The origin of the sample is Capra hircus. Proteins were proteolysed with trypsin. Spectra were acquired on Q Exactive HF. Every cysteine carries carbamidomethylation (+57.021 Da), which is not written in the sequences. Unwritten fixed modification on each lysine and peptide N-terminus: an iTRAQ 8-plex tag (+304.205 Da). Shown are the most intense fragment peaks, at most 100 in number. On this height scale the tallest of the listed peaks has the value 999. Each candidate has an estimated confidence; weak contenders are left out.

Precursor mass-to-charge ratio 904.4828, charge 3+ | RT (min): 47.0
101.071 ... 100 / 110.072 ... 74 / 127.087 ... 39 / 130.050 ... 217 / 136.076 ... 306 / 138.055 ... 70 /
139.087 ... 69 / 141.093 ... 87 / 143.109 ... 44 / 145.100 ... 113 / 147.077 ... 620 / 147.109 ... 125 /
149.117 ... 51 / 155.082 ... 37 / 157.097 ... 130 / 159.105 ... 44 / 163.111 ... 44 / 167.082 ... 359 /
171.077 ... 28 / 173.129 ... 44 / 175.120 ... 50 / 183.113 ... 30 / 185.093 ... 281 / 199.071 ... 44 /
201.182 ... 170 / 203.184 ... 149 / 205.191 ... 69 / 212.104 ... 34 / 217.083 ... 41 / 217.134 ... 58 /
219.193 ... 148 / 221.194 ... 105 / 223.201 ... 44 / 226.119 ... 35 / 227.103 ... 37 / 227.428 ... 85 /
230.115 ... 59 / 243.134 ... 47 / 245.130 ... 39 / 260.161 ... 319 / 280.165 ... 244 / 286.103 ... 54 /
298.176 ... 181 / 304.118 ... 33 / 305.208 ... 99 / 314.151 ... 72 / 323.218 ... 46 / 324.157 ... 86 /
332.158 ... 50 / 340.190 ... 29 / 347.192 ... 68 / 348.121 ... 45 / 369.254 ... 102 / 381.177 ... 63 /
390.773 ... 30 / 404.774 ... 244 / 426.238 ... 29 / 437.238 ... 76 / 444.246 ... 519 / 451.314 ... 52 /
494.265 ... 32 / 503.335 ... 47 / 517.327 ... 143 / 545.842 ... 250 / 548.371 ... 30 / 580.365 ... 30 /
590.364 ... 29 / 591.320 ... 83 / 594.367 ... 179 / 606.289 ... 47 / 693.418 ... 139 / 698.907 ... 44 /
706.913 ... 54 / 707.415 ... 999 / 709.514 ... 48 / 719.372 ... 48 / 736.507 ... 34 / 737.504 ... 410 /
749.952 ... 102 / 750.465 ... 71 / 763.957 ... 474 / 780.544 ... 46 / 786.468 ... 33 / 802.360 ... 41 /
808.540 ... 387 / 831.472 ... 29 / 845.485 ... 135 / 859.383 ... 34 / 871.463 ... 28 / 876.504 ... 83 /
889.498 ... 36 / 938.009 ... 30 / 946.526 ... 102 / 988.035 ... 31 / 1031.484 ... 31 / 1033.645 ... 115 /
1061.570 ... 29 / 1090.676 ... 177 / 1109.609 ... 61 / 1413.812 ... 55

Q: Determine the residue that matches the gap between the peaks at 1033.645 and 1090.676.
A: Delta = 57.031; match: glycine (G) (residue mass 57.021).

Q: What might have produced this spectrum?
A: {"KAPQGPPEIYSDTQFPSLQ": "near certain"}

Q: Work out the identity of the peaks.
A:
ion	m/z
imm(Q)	101.071
int GP-28	127.087
y1-17	130.050
imm(Y)	136.076
y1	147.077
int GP	155.082
int PS-28	157.097
int PS-18	167.082
int PS	185.093
int DT-18	199.071
int DT	217.083
int PQ	226.119
int PE	227.103
y2-17	243.134
y2	260.161
int PSL-18	280.165
int PSL	298.176
int FPS-18	314.151
int FPS	332.158
y3	347.192
b1(2+)	369.254
int GPPE	381.177
b2(2+)	404.774
y4-18	426.238
int PPEI	437.238
y4	444.246
b4(2+)	517.327
b5(2+)	545.842
y5	591.320
b6(2+)	594.367
int PQGPPE	606.289
b8-17(2+)	698.907
b8(2+)	707.415
a1	709.514
y6	719.372
b1	737.504
b9(2+)	763.957
a2	780.544
b2	808.540
b10(2+)	845.485
b12-17(2+)	938.009
b12(2+)	946.526
b13-18(2+)	988.035
b4	1033.645
b5	1090.676
b8	1413.812

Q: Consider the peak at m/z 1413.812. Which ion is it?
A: m/z 1413.812 is labelled b8, which refers to the first 8 residues (KAPQGPPE), charge 1+.